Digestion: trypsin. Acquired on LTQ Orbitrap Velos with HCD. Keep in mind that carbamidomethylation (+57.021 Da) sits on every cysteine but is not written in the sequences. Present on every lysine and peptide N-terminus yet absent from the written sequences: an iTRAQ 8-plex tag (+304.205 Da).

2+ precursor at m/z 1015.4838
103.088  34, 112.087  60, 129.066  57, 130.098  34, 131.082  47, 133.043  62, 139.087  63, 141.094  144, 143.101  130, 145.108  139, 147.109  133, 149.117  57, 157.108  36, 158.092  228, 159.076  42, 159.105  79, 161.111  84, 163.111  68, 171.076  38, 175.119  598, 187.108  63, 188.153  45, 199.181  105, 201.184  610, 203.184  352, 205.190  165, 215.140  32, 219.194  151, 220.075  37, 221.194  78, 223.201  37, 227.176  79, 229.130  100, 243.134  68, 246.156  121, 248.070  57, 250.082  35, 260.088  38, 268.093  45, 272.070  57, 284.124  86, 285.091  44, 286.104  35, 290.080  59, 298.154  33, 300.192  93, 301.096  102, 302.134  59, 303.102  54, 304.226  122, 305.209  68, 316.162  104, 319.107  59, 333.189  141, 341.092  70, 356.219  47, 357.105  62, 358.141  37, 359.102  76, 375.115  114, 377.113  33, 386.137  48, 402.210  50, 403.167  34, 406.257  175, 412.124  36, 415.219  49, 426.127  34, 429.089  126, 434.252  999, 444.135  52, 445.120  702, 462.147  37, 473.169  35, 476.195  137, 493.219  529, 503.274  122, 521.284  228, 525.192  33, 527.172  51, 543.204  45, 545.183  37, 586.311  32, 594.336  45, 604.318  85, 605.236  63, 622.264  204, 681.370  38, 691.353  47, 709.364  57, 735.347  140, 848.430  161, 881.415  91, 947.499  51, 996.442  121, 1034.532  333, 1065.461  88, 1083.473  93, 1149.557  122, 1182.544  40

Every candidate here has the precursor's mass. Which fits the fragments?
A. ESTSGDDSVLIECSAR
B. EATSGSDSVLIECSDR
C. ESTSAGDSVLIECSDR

Choice A (ESTSGDDSVLIECSAR). Matched b and y ions per candidate: 17 for A, 2 for B and 4 for C.

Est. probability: 0.99
Explained peaks: y1 = 175.119 | y2 = 246.156 | y3 = 333.189 | y4 = 493.219 | y5 = 622.264 | y6 = 735.347 | y7 = 848.430 | y8 = 947.499 | y9 = 1034.532 | y10 = 1149.557 | b1 = 434.252 | b2 = 521.284 | b4 = 709.364 | b6 = 881.415 | b7 = 996.442 | b8 = 1083.473 | b9 = 1182.544 | y1-H2O = 157.108 | y1-NH3 = 158.092 | y2-NH3 = 229.130 | y3-NH3 = 316.162 | y4-NH3 = 476.195 | y5-NH3 = 605.236 | b2-H2O = 503.274 | b4-H2O = 691.353 | b8-H2O = 1065.461 | a1 = 406.257 | a3 = 594.336 | a4 = 681.370 | int SA-CO = 131.082 | int SA = 159.076 | int SV = 187.108 | int LI-CO = 199.181 | int IE-CO = 215.140 | int CS-CO = 220.075 | int LI = 227.176 | int IE = 243.134 | int CS = 248.070 | int SGD = 260.088 | int EC-H2O = 272.070 | int DSV-H2O = 284.124 | int EC = 290.080 | int SVL = 300.192 | int CSA-H2O = 301.096 | int DSV = 302.134 | int CSA = 319.107 | int LIE = 356.219 | int ECS-H2O = 359.102 | int SGDD = 375.115 | int ECS = 377.113 | int IEC = 403.167 | int DSVL = 415.219 | imm R-NH3 = 112.087 | imm C(cam) = 133.043 | intact tag = 305.209